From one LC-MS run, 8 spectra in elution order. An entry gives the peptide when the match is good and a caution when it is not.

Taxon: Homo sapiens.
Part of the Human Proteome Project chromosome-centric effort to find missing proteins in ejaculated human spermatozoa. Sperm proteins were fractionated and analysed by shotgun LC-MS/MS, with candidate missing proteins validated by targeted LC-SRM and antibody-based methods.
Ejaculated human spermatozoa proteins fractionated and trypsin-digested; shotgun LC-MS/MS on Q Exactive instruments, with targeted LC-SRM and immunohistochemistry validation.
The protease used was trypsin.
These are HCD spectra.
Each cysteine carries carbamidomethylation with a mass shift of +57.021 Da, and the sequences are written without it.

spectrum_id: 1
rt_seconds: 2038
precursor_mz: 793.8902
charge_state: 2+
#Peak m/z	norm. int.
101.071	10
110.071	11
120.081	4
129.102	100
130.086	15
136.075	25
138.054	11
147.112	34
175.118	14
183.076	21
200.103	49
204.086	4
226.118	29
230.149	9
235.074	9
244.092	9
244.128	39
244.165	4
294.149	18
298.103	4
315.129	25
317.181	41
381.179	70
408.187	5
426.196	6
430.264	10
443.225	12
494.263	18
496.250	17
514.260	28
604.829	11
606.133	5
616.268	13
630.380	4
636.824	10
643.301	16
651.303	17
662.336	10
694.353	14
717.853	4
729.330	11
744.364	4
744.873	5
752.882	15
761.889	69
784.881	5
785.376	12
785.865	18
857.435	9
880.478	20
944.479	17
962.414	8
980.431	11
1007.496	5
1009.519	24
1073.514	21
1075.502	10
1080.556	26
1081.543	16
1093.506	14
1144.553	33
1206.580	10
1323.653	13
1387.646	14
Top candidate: AQDKAESYSLISM(+15.99)K
Confidence: near certain, 99%
Molecular formula: C67H111N17O25S | Cleavages seen: 11 of 13
Peak annotations: y1+ (147.112), y2+ (294.149), y3+ (381.179), y4+ (494.263), y7+ (857.435), y8+ (944.479), y9+ (1073.514), y10+ (1144.553), y11++ (636.824), b2+ (200.103), b3+ (315.129), b4+ (443.225), b5+ (514.260), b6+ (643.301), b9+ (980.431), b10+ (1093.506), b11+ (1206.580), y1-H2O+ (129.102), y1-NH3+ (130.086), y2-CH4SO+ (230.149), y3-CH4SO+ (317.181), y4-CH4SO+ (430.264), y6-CH4SO+ (630.380), y8-CH4SO+ (880.478), y9-CH4SO+ (1009.519), y10-CH4SO+ (1080.556), y11-CH4SO++ (604.829), b2-NH3+ (183.076), b3-NH3+ (298.103), b4-NH3+ (426.196), b5-H2O+ (496.250), b9-H2O+ (962.414), b10-H2O+ (1075.502), prec-CH4SO++ (761.889), prec-H2O++ (784.881), prec-NH3++ (785.376), internal SM(+15.99) (235.074), internal QD (244.092), internal DK (244.128), Imm-Q (101.071), Imm-Y (136.075)

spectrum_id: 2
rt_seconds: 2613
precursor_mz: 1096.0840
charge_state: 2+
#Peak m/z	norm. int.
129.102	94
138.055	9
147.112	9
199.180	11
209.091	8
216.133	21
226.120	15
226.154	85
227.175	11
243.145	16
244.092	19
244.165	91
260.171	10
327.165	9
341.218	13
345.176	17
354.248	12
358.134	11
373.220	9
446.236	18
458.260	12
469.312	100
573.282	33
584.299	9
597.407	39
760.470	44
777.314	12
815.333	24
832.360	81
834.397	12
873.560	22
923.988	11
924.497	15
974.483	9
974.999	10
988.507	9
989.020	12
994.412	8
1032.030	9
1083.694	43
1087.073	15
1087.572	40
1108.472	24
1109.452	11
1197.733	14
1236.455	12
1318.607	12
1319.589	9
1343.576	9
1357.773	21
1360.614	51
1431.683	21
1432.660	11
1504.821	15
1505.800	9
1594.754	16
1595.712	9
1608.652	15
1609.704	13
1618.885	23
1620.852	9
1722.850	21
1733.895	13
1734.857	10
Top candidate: SKELDNFCNPIIYKPKPK
Confidence: near certain, 99%
Molecular formula: C100H159N25O28S | Cleavages seen: 14 of 17
Peak annotations: y1+ (147.112), y2+ (244.165), y4+ (469.312), y5+ (597.407), y6+ (760.470), y7+ (873.560), y9+ (1083.694), y10+ (1197.733), y11+ (1357.773), y12+ (1504.821), y13+ (1618.885), y14+ (1733.895), y15++ (923.988), b2+ (216.133), b3+ (345.176), b4+ (458.260), b5+ (573.282), b7+ (834.397), b9+ (1108.472), b11+ (1318.607), b12+ (1431.683), b13+ (1594.754), b14+ (1722.850), y1-H2O+ (129.102), y2-H2O+ (226.154), y3-H2O+ (354.248), b3-H2O+ (327.165), prec-H2O++ (1087.073), prec-NH3++ (1087.572), internal II-CO (199.180), internal II (227.175), y15++ M+1 (924.497)

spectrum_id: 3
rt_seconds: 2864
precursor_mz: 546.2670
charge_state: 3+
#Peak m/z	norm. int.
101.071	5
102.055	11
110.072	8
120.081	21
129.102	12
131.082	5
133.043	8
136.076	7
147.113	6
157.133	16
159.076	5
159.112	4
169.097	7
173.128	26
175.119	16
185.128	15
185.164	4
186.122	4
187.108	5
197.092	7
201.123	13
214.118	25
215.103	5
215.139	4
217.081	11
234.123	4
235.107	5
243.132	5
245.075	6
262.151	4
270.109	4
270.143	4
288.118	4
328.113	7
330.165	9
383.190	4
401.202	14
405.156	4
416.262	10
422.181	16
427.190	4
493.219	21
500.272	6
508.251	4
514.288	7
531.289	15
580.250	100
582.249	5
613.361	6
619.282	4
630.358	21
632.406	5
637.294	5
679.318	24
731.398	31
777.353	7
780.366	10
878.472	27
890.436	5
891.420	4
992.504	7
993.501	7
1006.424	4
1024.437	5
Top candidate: IASELVN(+0.98)ETVSACSR
Confidence: near certain, 99%
Molecular formula: C66H113N19O27S | Cleavages seen: 11 of 14
Peak annotations: y1+ (175.119), y2+ (262.151), y3+ (422.181), y4+ (493.219), y5+ (580.250), y6+ (679.318), y7+ (780.366), y9+ (1024.437), b2+ (185.128), b4+ (401.202), b5+ (514.288), b6+ (613.361), y3-NH3+ (405.156), y9-H2O+ (1006.424), b4-H2O+ (383.190), a2+ (157.133), internal ASE-H2O (270.109), internal ASE (288.118), internal SEL (330.165), Imm-E (102.055), Imm-C(cam) (133.043)

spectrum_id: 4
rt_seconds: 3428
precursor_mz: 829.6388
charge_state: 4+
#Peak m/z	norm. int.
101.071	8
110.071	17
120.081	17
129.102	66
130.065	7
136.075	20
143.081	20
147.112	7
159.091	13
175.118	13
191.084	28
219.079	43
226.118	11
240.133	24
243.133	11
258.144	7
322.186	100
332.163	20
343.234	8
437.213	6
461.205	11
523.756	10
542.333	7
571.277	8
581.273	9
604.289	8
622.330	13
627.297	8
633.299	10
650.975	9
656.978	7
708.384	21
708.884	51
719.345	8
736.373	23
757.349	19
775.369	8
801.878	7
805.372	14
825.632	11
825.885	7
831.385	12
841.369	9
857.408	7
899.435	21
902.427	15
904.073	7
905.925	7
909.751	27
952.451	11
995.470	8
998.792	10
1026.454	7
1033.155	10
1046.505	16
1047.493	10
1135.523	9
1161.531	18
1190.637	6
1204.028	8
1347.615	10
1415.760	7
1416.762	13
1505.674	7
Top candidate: SMLEKPTDGREVVCHASAWDFYNGKDFR
Confidence: near certain, 99%
Molecular formula: C145H215N41O45S2 | Cleavages seen: 17 of 27
Peak annotations: y1+ (175.118), y2+ (322.186), y3+ (437.213), y5+ (622.330), y6+ (736.373), y7+ (899.435), y8+ (1046.505), y8++ (523.756), y9+ (1161.531), y9++ (581.273), y10+ (1347.615), y12+ (1505.674), y20+++ (805.372), y23+++ (909.751), y24+++ (952.451), y25+++ (995.470), y26+++ (1033.155), b2+ (219.079), b3+ (332.163), b4+ (461.205), b8+ (902.427), b14++ (801.878), b16++ (905.925), b16+++ (604.289), b17+++ (633.299), b18+++ (656.978), b20++ (1135.523), b20+++ (757.349), b26+++ (998.792), y6-NH3+ (719.345), a2+ (191.084), internal EK-H2O (240.133), internal LE (243.133), internal EK (258.144), Imm-H (110.071), Imm-F (120.081), Imm-Y (136.075), Imm-W (159.091)

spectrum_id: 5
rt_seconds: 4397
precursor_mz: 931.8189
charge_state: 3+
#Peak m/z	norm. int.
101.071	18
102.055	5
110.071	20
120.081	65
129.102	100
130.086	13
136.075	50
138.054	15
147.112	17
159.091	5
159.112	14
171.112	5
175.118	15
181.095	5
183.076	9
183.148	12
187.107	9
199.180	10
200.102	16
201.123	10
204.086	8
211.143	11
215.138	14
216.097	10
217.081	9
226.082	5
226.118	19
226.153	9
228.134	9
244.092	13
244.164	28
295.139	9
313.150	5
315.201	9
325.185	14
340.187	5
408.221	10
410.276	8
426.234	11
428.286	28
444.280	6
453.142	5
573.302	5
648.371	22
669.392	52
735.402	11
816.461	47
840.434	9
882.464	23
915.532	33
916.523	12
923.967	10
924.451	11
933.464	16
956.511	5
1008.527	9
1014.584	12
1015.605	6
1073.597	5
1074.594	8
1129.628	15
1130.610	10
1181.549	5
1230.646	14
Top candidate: SVKLPLEDGSFFNETDVVFPQSLPK
Confidence: very likely, 90%
Molecular formula: C129H197N29O40 | Cleavages seen: 11 of 24
Peak annotations: y1+ (147.112), y2+ (244.164), y4+ (444.280), y6+ (669.392), y7+ (816.461), y8+ (915.532), y9+ (1014.584), y10+ (1129.628), b2+ (187.107), b3+ (315.201), b4+ (428.286), y1-H2O+ (129.102), y1-NH3+ (130.086), y2-H2O+ (226.153), b4-H2O+ (410.276), b10-H2O+ (1008.527), a2+ (159.112), internal PQS-H2O (295.139), internal PQS (313.150), internal PLE (340.187), internal PQSL (426.234), Imm-Q (101.071), Imm-E (102.055), Imm-F (120.081)

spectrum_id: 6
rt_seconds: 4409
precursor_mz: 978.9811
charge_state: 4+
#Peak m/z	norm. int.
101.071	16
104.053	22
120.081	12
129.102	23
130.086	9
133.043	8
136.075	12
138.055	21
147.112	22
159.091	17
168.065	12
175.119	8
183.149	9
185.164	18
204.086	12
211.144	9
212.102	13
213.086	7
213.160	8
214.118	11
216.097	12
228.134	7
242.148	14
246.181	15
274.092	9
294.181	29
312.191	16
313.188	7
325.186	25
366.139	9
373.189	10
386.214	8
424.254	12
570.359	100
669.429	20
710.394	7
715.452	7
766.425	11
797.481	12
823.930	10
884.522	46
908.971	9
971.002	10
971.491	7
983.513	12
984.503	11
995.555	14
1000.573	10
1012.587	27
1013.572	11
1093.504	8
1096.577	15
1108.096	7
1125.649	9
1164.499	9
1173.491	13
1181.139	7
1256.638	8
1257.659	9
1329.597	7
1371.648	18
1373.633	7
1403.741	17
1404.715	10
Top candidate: QTRPVQSWLCDPDAM(+15.99)EQGETPLTMLQSQVPNIVK
Confidence: likely, 65%
Other possibilities: QTRPVQSWLCDPDAMEQGETPLTM(+15.99)LQSQVPNIVK [long shot, 25%]
Same sequence; the site is what is uncertain.
Peak annotations, assuming the first: y1+ (147.112), y2+ (246.181), y5+ (570.359), y6+ (669.429), y7+ (797.481), y8+ (884.522), y9+ (1012.587), y10+ (1125.649), b3+ (386.214), b6+ (710.394), b8+ (983.513), b9+ (1096.577), b10+ (1256.638), b11+ (1371.648), b20++ (1173.491), y1-H2O+ (129.102), y1-NH3+ (130.086), y9-NH3+ (995.555), b2-H2O+ (212.102), b2-NH3+ (213.086), b20-H2O++ (1164.499), a1+ (101.071), internal PL-CO (183.149), internal IV-CO (185.164), internal PL (211.144), internal IV (213.160), internal QS (216.097), internal VQ (228.134), internal LQ (242.148), internal TPL-H2O (294.181), internal TPL (312.191), internal PVQ (325.186), internal MLQ (373.189), internal VPNI (424.254), Imm-M (104.053), Imm-C(cam) (133.043), Imm-W (159.091)

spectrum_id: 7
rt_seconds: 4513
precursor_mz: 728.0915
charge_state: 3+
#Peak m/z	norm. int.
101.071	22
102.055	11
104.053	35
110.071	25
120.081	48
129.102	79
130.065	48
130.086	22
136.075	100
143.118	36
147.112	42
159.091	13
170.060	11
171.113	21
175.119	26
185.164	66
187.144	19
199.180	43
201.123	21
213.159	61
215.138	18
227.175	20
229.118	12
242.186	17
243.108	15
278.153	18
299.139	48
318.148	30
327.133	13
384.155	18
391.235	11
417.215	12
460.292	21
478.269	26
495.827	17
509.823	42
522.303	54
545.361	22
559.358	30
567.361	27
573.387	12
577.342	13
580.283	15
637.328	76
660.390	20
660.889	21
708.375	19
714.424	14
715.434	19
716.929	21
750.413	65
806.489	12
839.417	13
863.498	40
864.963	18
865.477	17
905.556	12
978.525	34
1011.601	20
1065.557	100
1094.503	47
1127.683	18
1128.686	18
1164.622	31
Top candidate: VLLKHAKEVVSDLIDSFLR
Confidence: near certain, 99%
Molecular formula: C100H168N26O28 | Cleavages seen: 11 of 18
Peak annotations: y1+ (175.119), y4+ (522.303), y5+ (637.328), y6+ (750.413), y7+ (863.498), y8+ (978.525), y9+ (1065.557), y10+ (1164.622), y15++ (864.963), b2+ (213.159), b8++ (460.292), b9++ (509.823), b10++ (559.358), b12++ (660.390), b13++ (716.929), b5-H2O+ (573.387), a2+ (185.164), internal LL-CO (199.180), internal EV-CO (201.123), internal LL (227.175), internal EV (229.118), internal LK (242.186), Imm-E (102.055), Imm-H (110.071), Imm-F (120.081), b12++ M+1 (660.889)

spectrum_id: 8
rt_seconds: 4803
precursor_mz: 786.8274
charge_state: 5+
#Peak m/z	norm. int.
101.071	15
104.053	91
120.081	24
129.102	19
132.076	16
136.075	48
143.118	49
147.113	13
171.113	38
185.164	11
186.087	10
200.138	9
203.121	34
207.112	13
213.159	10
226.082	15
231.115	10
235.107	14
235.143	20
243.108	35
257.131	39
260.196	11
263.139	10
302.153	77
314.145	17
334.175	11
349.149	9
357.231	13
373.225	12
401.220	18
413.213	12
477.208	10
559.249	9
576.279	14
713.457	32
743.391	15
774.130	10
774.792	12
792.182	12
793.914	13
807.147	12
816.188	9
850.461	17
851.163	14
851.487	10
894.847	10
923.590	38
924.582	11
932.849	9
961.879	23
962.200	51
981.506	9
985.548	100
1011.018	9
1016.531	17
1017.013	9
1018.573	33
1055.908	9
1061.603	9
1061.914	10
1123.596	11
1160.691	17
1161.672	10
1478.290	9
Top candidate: GLMVYANQVASDMMVSLMKTLKVHSSGKPIPASVVLK
Confidence: very likely, 90%
Molecular formula: C174H297N45O49S4 | Cleavages seen: 13 of 36
Peak annotations: y1+ (147.113), y2+ (260.196), y7+ (713.457), y7++ (357.231), y9+ (923.590), y22++ (1160.691), y22+++ (774.130), y23+++ (807.147), y26+++ (932.849), y27+++ (961.879), y28+++ (985.548), y29+++ (1018.573), b2+ (171.113), b3+ (302.153), b4+ (401.220), y1-H2O+ (129.102), a2+ (143.118), a4+ (373.225), internal VL-CO (185.164), internal AN (186.087), internal MV-CO (203.121), internal YA-CO (207.112), internal VL (213.159), internal MV (231.115), internal YA (235.107), internal VY-CO (235.143), internal NQ (243.108), internal VY (263.139), internal ANQ (314.145), internal VYA (334.175), internal YAN (349.149), internal ANQV (413.213), internal YANQ (477.208), Imm-Q (101.071), Imm-M (104.053), Imm-Y (136.075)